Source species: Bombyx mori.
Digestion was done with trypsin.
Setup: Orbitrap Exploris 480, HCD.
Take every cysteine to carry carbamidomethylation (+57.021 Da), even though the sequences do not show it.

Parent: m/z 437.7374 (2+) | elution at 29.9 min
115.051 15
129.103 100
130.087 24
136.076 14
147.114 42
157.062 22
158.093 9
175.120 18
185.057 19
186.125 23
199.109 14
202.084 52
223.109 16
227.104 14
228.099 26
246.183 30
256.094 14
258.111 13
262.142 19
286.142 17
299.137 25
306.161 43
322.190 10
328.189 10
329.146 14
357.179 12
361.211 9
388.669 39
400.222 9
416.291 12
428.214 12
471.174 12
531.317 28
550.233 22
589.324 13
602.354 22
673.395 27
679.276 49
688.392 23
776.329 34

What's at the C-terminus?
K, that is, lysine.

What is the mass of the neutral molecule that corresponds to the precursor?
That works out to 873.460 Da: (m/z − 1.00728) × 2.

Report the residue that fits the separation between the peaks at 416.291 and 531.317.
With a residue mass of 115.027, aspartate (D) matches the gap of 115.026.

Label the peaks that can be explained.
129.103: y1-H2O
130.087: y1-NH3
147.114: y1
185.057: b2-NH3
202.084: b2
246.183: y2
256.094: b3-NH3
258.111: AAD internal
286.142: DAV internal
329.146: AADA internal
357.179: ADAV internal
416.291: y4
531.317: y5
602.354: y6
673.395: y7

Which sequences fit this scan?
SNAADAVVK, near certain, 99%

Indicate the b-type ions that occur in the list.
b2.

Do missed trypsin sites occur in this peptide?
The peptide contains none.

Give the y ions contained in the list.
y1, y2, y4, y5, y6 and y7.

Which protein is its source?
Peroxisomal multifunctional enzyme type 2 (101745499, A0A8R2AN00), residues 50 to 58.